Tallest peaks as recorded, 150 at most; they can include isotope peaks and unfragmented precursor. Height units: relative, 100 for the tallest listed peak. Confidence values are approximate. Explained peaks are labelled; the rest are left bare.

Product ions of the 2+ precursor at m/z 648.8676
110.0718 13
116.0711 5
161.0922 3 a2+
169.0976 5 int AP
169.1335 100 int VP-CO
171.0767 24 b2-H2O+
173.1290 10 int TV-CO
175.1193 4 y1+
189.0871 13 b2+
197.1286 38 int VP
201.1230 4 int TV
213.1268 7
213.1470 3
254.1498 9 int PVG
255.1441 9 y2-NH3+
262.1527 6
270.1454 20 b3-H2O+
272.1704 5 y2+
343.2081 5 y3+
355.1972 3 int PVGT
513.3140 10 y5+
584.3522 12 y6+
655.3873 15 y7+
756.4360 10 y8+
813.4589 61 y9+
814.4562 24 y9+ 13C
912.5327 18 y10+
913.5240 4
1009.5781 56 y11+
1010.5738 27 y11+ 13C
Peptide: STVPVGTAAGLAPR
Confidence in the match: firm, 99%
Runners-up: none in contention
Chemical formula: C56H97N17O18 | Calculated monoisotopic mass: 1295.7197 Da | Mass error: +0.7 ppm | Bonds covered: 11 of 13 | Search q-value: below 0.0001

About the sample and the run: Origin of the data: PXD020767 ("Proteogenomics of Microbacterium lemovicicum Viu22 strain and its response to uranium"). Organism of origin: Microbacterium sp. LEw-1055. Recorded for this sample: strain: Viu22. enzyme=trypsin. MS instrument: Q Exactive HF.